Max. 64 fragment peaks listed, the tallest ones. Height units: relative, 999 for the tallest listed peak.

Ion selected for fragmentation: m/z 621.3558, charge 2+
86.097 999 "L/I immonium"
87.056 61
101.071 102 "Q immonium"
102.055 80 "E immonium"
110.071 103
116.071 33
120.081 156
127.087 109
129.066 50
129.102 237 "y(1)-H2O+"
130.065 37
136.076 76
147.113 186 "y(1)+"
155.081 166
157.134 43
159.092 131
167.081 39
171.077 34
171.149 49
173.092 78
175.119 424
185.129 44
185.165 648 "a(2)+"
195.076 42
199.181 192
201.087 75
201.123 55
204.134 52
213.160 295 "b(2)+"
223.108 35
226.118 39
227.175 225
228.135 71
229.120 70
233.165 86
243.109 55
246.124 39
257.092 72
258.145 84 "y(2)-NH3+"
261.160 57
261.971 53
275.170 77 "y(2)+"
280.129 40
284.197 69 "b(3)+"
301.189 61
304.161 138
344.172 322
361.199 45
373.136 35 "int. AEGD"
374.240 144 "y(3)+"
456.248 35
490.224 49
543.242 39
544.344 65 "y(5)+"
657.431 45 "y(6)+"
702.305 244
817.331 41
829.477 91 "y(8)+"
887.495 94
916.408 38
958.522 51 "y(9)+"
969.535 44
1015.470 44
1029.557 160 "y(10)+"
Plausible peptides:
* VIAEGDLGIVQK: near certain
Modified residues: none | Chemical formula: C55H96N14O18 | Calculated monoisotopic mass: 1240.7027 Da | Mass error: -4.6 ppm | Bonds covered: 8 of 11 | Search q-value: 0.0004 | From protein: 3'(2'),5'-bisphosphate nucleotidase 1 (BPNT1, A0A8C0P8L9) | Protein positions: 85-96 | Species: Canis lupus | Order not fixed by the main ion series: V1-I2, G5-D6, G8-I9

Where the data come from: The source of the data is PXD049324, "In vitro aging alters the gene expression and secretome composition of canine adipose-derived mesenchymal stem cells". Derived from Canis lupus familiaris. Sample details: strain: adipose-derived mesenchymal stem cells; material: secretome (conditioned culture medium); health: healthy donor; medium: serum-free DMEM low glucose, 48 h; extract: TCA/deoxycholate protein precipitation, trypsin digest. Proteins were digested with trypsin. The measurements were made on Q Exactive Plus.